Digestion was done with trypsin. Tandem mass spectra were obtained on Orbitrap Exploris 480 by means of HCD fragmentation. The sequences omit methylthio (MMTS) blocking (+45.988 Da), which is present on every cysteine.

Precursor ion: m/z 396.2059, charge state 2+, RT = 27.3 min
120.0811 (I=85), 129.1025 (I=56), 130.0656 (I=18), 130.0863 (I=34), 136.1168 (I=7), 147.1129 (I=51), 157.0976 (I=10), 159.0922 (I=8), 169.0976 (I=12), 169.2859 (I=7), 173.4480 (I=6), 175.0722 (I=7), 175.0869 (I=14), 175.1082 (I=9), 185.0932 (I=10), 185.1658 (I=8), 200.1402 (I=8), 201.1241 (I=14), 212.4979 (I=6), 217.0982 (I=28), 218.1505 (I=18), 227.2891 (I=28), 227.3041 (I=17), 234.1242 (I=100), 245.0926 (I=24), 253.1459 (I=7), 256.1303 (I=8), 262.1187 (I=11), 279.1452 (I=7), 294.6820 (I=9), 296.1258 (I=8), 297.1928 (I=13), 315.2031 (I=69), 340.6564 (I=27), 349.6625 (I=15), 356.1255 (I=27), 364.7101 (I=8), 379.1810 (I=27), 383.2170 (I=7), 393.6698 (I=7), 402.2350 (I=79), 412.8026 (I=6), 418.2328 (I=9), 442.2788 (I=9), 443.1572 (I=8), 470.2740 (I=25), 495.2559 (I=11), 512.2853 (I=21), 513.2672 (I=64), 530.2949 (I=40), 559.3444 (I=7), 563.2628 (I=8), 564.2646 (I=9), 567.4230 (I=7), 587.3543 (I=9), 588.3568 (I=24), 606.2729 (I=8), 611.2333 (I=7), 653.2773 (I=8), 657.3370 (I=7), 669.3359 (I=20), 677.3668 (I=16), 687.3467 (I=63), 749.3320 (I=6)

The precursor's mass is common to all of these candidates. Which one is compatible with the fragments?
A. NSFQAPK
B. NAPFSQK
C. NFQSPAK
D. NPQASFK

C.

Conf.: 0.99
Identified fragments: 147.1129 y_1, 218.1505 y_2, 315.2031 y_3, 402.2350 y_4, 530.2949 y_5, 677.3668 y_6, 262.1187 b_2, 129.1025 y_1-H2O, 130.0863 y_1-NH3, 200.1402 y_2-H2O, 201.1241 y_2-NH3, 297.1928 y_3-H2O, 512.2853 y_5-H2O, 513.2672 y_5-NH3, 245.0926 b_2-NH3, 234.1242 a_2, 157.0976 int SP-CO, 169.0976 int PA, 185.0932 int SP, 256.1303 int SPA, 120.0811 immonium F